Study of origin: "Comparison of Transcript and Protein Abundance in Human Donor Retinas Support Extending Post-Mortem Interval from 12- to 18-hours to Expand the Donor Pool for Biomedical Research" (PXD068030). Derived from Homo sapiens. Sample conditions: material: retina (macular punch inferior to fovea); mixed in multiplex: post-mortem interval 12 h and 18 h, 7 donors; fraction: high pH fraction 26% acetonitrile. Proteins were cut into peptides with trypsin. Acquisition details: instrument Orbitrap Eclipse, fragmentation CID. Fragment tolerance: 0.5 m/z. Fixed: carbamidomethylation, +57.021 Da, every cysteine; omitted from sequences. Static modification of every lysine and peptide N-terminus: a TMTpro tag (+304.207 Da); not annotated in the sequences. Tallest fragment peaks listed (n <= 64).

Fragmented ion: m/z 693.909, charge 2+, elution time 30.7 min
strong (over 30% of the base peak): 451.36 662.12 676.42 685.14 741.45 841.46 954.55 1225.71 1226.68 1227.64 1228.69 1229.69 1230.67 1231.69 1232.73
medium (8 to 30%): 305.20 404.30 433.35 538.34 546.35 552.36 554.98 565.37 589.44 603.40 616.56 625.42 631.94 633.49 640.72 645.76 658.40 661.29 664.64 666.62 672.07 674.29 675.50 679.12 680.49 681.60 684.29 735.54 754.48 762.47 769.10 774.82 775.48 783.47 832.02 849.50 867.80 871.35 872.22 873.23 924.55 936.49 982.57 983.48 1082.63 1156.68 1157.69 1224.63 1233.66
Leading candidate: QLSESSK - firm
Modified residues: only the fixed ones
Share of listed intensity explained: 22%
Backbone bonds with an ion: 6 of 6
Protein match: C2 domain-containing protein 2 (C2CD2, Q9Y426)
Neutral mass: 1385.803 Da
Stretches of unproven order: none
Annotation: y1 (451.36), y2 (538.34), y3 (625.42), y4 (754.48), y5 (841.46), y6 (954.55), b2 (546.35), b3 (633.49), b4 (762.47), b5 (849.50), b6 (936.49), b1 or y1-H2O (433.35), precursor-H2O 2+ (685.14)